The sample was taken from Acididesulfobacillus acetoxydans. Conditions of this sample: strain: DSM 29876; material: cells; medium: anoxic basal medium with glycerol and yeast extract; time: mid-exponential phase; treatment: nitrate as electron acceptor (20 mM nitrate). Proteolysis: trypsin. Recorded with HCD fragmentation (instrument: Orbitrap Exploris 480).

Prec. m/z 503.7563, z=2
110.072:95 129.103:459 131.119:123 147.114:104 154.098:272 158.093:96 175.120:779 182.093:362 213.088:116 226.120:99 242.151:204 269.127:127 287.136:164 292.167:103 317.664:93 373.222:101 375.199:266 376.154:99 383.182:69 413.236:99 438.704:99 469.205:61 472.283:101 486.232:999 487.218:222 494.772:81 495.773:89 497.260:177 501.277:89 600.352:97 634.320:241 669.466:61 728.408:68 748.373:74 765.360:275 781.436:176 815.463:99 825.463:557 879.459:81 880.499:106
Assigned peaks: 175.120: y1, 765.360: y6, 634.320: y5, 242.151: b2, 497.260: y4, 438.704: y7-NH3(2+), 158.093: y1-NH3, 110.072: Imm-H, 317.664: y5(2+), 383.182: y6(2+)
Proposed sequence: LQMHANHR
Estimated probability: 95%
Alternatives: -
Modifications: none
Molecular formula: C41H67N17O11S
Error: +5.3 ppm
Explained intensity: 28%
Bond coverage: 4 of 7
Measured neutral mass: 1005.498 Da
Cleavage: one end was not made by the enzyme
Residues whose order the peaks leave open: L1-Q2, A5-H7